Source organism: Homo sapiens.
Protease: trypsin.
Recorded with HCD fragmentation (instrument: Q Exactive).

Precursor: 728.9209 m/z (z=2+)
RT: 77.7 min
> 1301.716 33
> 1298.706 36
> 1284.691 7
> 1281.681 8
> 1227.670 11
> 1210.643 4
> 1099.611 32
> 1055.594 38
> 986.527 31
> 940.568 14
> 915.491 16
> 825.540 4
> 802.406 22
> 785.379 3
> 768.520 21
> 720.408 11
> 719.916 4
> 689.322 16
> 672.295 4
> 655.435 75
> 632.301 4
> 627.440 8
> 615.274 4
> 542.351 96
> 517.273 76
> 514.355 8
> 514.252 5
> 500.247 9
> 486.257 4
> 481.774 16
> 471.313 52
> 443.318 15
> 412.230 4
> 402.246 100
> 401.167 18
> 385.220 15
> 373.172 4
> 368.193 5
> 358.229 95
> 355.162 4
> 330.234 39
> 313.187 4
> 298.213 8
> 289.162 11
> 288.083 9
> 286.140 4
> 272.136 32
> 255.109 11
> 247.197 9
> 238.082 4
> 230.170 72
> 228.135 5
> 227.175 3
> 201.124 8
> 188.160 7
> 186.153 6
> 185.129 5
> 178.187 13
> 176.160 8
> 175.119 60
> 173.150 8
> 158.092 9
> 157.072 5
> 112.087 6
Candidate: (tmt)-QLAIIGDDINR [very strong, 99%]
Precursor mass error: +1.7 ppm
Explained intensity: 82%
Backbone bonds with an ion: 10 of 10
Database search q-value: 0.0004
Precursor neutral mass: 1455.827 Da
Residues the ladder does not order: none
What each peak is:
y3	402.246
b3	542.351
b1	358.229
y4	517.273
b4	655.435
cleaved tag	230.170
y1	175.119
b2	471.313
a1	330.234
b8	1055.594
y2-NH3	272.136
y10	1099.611
y9	986.527
y7	802.406
b5	768.520
int(IGDD)	401.167
y8	915.491
y6	689.322
a2	443.318
y3-NH3	385.220
b7	940.568
parent-NH3++	720.408
y2	289.162
y4-NH3	500.247
int(GDD)	288.083
y1-NH3	158.092
a4	627.440
a3	514.355
int(LAI)	298.213
imm R-NH3	112.087
int(IN)	228.135
int(LA)	185.129
y5	632.301
y6-NH3	672.295
b6	825.540
int(IGD)	286.140
y5-NH3	615.274
parent-H2O++	719.916
y7-NH3	785.379
int(II)	227.175